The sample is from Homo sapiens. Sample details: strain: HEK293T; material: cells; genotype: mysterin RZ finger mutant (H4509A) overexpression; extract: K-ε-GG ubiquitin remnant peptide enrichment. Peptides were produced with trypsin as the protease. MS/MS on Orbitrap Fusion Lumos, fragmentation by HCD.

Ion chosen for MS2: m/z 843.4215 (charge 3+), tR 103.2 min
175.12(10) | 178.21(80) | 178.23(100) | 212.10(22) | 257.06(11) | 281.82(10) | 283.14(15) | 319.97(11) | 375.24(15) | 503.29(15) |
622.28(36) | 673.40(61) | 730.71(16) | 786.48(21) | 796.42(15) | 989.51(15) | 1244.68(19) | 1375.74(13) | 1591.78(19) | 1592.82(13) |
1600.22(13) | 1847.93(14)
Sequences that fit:
#1 [-17.0265]-QDLPNAMAISEMTDK[+114.0429]LGLQSLR (prob. 90%)
Elemental formula: C106H178N30O37S2
Calculated monoisotopic mass: 2527.2411 Da
Error: +0.6 ppm
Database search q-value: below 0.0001
Source protein: ADP-ribosylation factor 4 (ARF4, P18085)
Order not shown by the fragments: Q1-N5, M7-I9, S10-E11, T13-K15, G17-L18, S20-L21
Labelled peaks: y1 at 175.12 | internal-PN at 212.10 | internal-PNA at 283.14 | y3 at 375.24 | y4 at 503.29 | b6 at 622.28 | y6 at 673.40 | y7 at 786.48 | y13^2 at 796.42 | y17^2 at 989.51 | y10 at 1244.68 | y11 at 1375.74 | y13 at 1591.78